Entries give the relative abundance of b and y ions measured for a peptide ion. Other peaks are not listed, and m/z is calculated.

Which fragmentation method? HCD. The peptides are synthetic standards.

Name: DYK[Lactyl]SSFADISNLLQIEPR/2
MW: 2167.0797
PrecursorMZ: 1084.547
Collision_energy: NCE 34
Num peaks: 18
175.119 235 y1
272.172 999 y2
279.098 54 b2
401.214 253 y3
479.214 668 b3
514.298 175 y4
566.246 65 b4
642.357 320 y5
755.441 229 y6
868.525 113 y7
982.568 169 y8
1069.600 671 y9
1182.684 410 y10
1297.711 458 y11
1368.748 549 y12
1515.817 299 y13
1602.849 283 y14
1689.881 416 y15

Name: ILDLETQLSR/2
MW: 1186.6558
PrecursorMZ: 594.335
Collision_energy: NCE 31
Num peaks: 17
175.119 274 y1
227.175 268 b2
262.151 195 y2
342.202 394 b3
367.196 9 y6++
375.235 92 y3
455.286 22 b4
481.251 52 y8++
503.294 70 y4
537.793 27 y9++
584.329 18 b5
604.341 320 y5
733.384 315 y6
846.468 290 y7
961.495 999 y8
1013.551 2 b9
1074.579 213 y9

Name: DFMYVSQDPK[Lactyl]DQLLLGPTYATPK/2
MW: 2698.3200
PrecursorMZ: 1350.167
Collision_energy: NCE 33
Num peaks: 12
147.113 198 y1
244.166 401 y2
263.103 965 b2
345.213 180 y3
394.143 999 b3
557.206 263 b4
656.275 157 b5
777.414 378 y7
834.436 967 y8
947.520 309 y9
1060.604 306 y10
1713.942 230 y15

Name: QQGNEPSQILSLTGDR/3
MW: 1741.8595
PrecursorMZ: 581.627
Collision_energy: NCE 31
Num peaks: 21
175.119 413 y1
281.153 7 y5++
290.146 23 y2
324.669 9 y6++
347.167 266 y3
428.189 29 b4
448.215 460 y4
557.231 393 b5
561.299 348 y5
593.825 25 y11++
648.331 999 y6
654.284 20 b6
741.316 37 b7
761.415 703 y7
869.375 417 b8
874.499 170 y8
982.459 102 b9
1002.558 47 y9
1089.590 22 y10
1095.543 13 b10
1182.575 5 b11